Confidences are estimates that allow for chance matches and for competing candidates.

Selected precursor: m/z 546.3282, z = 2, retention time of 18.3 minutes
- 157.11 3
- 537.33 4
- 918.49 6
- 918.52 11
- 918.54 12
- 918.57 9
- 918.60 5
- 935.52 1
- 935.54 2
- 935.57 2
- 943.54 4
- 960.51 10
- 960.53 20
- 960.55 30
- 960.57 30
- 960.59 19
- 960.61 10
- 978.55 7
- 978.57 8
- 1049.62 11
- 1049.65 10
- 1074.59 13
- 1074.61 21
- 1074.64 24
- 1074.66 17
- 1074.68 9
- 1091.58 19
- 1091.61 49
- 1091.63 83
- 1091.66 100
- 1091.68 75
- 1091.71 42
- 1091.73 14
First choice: RPHGRTVRL
Confidence: very likely
Modifications: none | Chemical formula: C46H82N20O11 | Calculated monoisotopic mass: 1090.6472 Da | Protein: Ribosome production factor 1 (RPF1, Q9H9Y2) | Precursor neutral mass: 1090.642 Da | Order taken from the database: P2-R8
Peak labels: y(8) (935.54), b(8) (960.57), y(8)-NH3 (918.52), b(8)-NH3 (943.54), precursor-H2O++ (537.33), precursor (1091.66)

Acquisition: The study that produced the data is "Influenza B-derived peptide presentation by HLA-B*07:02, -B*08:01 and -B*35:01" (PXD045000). Origin (species): Homo sapiens. Sample conditions: strain: C1R.B*07:02; material: B-lymphoblastoid cells; genotype: transfected with HLA-B*07:02; treatment: uninfected; extract: HLA class I peptides immunopurified with W6/32 antibody; fraction: pool 1. Proteolytic digestion was not part of the sample preparation. The mass spectrometer used for acquisition was Q Exactive.